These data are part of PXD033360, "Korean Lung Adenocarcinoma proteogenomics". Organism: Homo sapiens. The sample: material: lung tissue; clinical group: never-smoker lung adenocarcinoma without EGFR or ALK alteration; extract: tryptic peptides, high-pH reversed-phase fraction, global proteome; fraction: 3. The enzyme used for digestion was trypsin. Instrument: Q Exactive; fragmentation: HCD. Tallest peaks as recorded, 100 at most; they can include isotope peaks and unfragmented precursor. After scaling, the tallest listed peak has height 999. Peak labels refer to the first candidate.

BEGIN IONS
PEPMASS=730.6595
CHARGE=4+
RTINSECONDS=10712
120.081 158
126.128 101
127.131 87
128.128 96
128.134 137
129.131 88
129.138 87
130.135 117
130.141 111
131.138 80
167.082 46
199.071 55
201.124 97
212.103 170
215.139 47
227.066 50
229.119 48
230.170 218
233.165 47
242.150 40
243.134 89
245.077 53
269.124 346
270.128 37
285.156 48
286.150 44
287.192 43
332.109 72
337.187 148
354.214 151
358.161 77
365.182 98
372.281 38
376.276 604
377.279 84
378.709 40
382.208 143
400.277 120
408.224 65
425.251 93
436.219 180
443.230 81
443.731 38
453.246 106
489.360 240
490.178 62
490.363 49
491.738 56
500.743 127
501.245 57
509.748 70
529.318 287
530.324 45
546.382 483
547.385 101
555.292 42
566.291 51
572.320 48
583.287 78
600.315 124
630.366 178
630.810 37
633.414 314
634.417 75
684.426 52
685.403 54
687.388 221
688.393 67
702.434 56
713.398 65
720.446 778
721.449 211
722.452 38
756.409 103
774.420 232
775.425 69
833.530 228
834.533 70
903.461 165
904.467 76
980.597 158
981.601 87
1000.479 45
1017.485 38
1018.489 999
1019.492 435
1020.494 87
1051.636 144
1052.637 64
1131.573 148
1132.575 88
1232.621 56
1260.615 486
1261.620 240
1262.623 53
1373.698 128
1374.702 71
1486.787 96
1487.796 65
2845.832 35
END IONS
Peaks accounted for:
y1 +K[TMT6plex] 376.276
y2 +L 489.360
y3 +G 546.382
y4 +S 633.414
y5 +S 720.446
y6 +I 833.530
y7 +F 980.597
y8 +A 1051.636
b1 +[TMT6plex]-G 287.192
b2 +I 400.277
b3 +E 529.318
b4 +T 630.366
b5 +G 687.388
b6 +S 774.420
b7 +E 903.461
b8 +D 1018.489
b9 +L 1131.573
b10 +E 1260.615
b11 +I 1373.698
b12 +L 1486.787
y5-H2O 702.434
b6-H2O 756.409
b8-H2O 1000.479
a2 372.281
a10 1232.621
internal IS 201.124
internal PN 212.103
internal IE-CO 215.139
internal ED-H2O 227.066
internal DL 229.119
internal GLA 242.150
internal IE 243.134
internal ED 245.077
internal PNG 269.124
internal NGL 285.156
internal SED 332.109
internal EDL 358.161
internal LPNG 382.208
internal PNGLA 453.246
internal PNGLAF 600.315
immonium F 120.081
intact tag 230.170
reporter 126.128
reporter 127.131
reporter 128.128
reporter 128.134
reporter 129.131
reporter 129.138
reporter 130.135
reporter 130.141
reporter 131.138
internal PNG isotope 270.128
y1 isotope 377.279
y2 isotope 490.363
b3 isotope 530.324
y3 isotope 547.385
y4 isotope 634.417
b5 isotope 688.393
y5 isotope 721.449
y5 2nd isotope 722.452
b6 isotope 775.425
y6 isotope 834.533
b7 isotope 904.467
y7 isotope 981.601
b8 isotope 1019.492
b8 2nd isotope 1020.494
y8 isotope 1052.637
b9 isotope 1132.575
b10 isotope 1261.620
b10 2nd isotope 1262.623
b11 isotope 1374.702
b12 isotope 1487.796
First choice: [TMT6plex]-GIETGSEDLEILPNGLAFISSGLK[TMT6plex] at M+1 (confidence 0.98)
Matched intensity: 85%
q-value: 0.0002
Species: Homo sapiens
Observed mass: 2918.609 Da (M+1 peak)